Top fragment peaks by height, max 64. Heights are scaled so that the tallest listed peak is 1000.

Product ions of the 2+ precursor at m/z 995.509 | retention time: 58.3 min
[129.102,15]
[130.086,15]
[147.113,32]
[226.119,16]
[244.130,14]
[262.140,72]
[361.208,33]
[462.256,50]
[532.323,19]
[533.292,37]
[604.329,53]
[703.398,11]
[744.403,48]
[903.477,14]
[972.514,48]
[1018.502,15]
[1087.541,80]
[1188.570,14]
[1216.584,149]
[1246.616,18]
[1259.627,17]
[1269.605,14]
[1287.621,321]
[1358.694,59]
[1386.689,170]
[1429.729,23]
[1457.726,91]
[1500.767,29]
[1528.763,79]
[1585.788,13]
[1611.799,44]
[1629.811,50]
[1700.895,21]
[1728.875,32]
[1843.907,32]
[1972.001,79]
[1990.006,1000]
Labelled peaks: y1-H2O+ = 129.102; y1-NH3+ = 130.086; y1+ = 147.113; y2-H2O+ = 244.130; y2+ = 262.140; y3+ = 361.208; y4+ = 462.256; b4+ = 532.323; y5+ = 533.292; y6+ = 604.329; y7+ = 703.398; b6+ = 744.403; y9+ = 903.477; b8+ = 972.514; y10+ = 1018.502; b9+ = 1087.541; b10+ = 1216.584; y12+ = 1246.616; a11+ = 1259.627; b11-H2O+ = 1269.605; b11+ = 1287.621; a12+ = 1358.694; b12+ = 1386.689; a13+ = 1429.729; b13+ = 1457.726; a14+ = 1500.767; b14+ = 1528.763; b15-H2O+ = 1611.799; b15+ = 1629.811; b16+ = 1728.875; b17+ = 1843.907; parent+ = 1990.006
Best match: YVIRPDLDDEAVAATVDK
Conf.: very strong
Modifications: none; Chemical formula: C87H140N22O31; Share of listed intensity explained: 95%; Cleavages seen: 12 of 17; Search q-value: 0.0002; Neutral mass: 1989.003 Da; Specificity: one end was not made by the enzyme; Residues whose order the peaks leave open: Y1-R4, P5-D6, L7-D8

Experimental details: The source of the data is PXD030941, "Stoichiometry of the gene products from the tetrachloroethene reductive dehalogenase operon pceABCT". The protease used was trypsin. Measured on Orbitrap Exploris 480.